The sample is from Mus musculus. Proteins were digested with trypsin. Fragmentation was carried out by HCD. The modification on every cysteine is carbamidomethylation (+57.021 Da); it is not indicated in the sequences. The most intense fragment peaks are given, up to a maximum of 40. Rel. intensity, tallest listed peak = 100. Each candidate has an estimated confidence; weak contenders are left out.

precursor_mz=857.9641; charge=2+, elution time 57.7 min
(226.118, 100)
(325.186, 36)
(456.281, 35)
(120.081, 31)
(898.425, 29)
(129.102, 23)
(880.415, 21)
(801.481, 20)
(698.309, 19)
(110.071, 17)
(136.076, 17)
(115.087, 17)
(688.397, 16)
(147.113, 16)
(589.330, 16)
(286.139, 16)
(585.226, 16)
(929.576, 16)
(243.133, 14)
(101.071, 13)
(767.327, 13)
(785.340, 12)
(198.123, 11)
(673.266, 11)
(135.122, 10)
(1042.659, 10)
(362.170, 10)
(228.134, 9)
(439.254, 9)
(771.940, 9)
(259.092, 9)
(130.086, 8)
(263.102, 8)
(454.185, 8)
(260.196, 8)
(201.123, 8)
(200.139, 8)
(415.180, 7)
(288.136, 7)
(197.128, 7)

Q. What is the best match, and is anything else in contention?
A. GDLEEELKIVTNNLK (confidence 99%)

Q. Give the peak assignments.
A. 129.102 y1-H2O; 801.481 y7; 688.397 y6; 147.113 y1; 589.330 y5; 286.139 b3; 929.576 y8; 673.266 b6; 1042.659 y9; 771.940 y13(2+); 130.086 y1-NH3; 260.196 y2; 415.180 b4

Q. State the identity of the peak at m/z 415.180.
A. That's b4 at m/z 415.180, in other words the first 4 residues (GDLE), charge 1+.